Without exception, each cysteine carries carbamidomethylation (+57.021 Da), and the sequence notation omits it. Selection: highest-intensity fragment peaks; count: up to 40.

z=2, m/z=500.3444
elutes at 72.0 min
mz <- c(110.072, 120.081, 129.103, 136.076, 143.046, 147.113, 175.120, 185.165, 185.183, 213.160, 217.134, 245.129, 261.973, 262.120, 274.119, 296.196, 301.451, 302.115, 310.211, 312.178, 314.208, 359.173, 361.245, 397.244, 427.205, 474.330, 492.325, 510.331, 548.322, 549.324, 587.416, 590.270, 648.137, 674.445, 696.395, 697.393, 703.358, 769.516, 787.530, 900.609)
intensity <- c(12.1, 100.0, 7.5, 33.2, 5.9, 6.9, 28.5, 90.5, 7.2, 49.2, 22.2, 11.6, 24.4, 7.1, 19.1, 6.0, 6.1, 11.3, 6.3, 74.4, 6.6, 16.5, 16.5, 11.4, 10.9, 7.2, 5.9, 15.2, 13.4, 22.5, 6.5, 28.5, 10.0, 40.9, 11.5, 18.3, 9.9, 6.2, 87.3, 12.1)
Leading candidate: VLLSLLTIK
Posterior probability: 99%
Modified residues: none; Elemental formula: C48H90N10O12; Share of listed intensity explained: 39%; Source protein: DDB1- and CUL4-associated factor 1 (dcaf1, A0AC58GCH7); Residues: 734-742; Taxon: Danio rerio; Residues whose order the peaks leave open: T7-I8
Annotation: y1-18 at 129.10, y1 at 147.11, a2 at 185.17, b2 at 213.16, int LLS-18 at 296.20, int LLS at 314.21, y3 at 361.25, y4 at 474.33, y5 at 587.42, y6 at 674.45, y7-18 at 769.52, y7 at 787.53, y8 at 900.61

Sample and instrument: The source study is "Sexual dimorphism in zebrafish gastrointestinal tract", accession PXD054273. Sample source (organism): Danio rerio. Proteolysis: trypsin. Mass spectrometer Q Exactive HF, fragmentation HCD.